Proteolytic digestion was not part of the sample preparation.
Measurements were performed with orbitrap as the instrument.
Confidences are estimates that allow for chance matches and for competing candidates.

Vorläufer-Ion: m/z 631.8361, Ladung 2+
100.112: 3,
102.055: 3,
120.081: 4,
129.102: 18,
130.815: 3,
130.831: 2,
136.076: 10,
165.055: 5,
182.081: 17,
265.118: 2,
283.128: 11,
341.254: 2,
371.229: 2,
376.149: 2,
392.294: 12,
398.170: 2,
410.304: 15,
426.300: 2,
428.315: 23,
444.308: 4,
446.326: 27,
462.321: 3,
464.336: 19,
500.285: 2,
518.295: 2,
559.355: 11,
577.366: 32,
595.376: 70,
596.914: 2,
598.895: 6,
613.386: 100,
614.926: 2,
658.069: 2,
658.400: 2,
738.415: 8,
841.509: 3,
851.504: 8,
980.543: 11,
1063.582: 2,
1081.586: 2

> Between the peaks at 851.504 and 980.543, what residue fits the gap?
A difference of 129.039 is observed; it matches glutamate (E), residue mass 129.043.

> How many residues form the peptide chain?
10 amino acid residues.

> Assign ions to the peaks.
182.08 [y1], 283.13 [y2], 341.25 [b3], 738.42 [b6], 851.50 [b7], 980.54 [b8], 1081.59 [b9], 265.12 [y2-H2O], 1063.58 [b9-H2O], 102.06 [Imm-E], 120.08 [Imm-F], 136.08 [Imm-Y]

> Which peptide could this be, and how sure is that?
KLVSFYLETY
ID confidence: secure, 99%
Other contenders: n/a

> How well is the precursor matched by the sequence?
The theoretical value, m/z 631.8370, yields a relative error of -1.4 ppm.

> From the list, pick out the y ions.
y1 and y2.

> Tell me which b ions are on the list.
b3, b6, b7, b8 and b9.